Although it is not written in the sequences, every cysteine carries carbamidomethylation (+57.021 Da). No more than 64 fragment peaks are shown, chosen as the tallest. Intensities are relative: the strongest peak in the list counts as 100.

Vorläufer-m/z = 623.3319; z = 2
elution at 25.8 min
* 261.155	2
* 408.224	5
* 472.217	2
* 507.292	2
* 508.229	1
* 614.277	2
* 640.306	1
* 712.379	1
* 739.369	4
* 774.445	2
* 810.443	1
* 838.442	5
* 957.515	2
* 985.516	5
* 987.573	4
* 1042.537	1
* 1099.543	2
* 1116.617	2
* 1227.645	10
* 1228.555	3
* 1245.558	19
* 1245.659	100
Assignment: EEGRPAVVFGGK
Confidence in the match: 0.99
Mods: none | Molecular formula: C55H88N16O17 | Matched intensity: 79% | Backbone bonds with an ion: 9 of 11 | Source protein: Aconitate hydratase (acnA, A0A0H3CE29) | Position in protein: 761-772 | Cleavage: one end was not made by the enzyme | Residues the ladder does not order: G3-R4, P5-A6
Fragment matches:
* 261.155	2 "y3"
* 408.224	5 "y4"
* 472.217	2 "b4"
* 507.292	2 "y5"
* 508.229	1 "?"
* 614.277	2 "?"
* 640.306	1 "b6"
* 712.379	1 "?"
* 739.369	4 "b7"
* 774.445	2 "y8"
* 810.443	1 "a8"
* 838.442	5 "b8"
* 957.515	2 "a9"
* 985.516	5 "b9"
* 987.573	4 "y10"
* 1042.537	1 "b10"
* 1099.543	2 "b11"
* 1116.617	2 "y11"
* 1227.645	10 "?"
* 1228.555	3 "?"
* 1245.558	19 "?"
* 1245.659	100 "prec"

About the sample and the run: Organism(s): Caulobacter vibrioides NA1000. Cleaved with trypsin. MS/MS acquired on timsTOF Pro.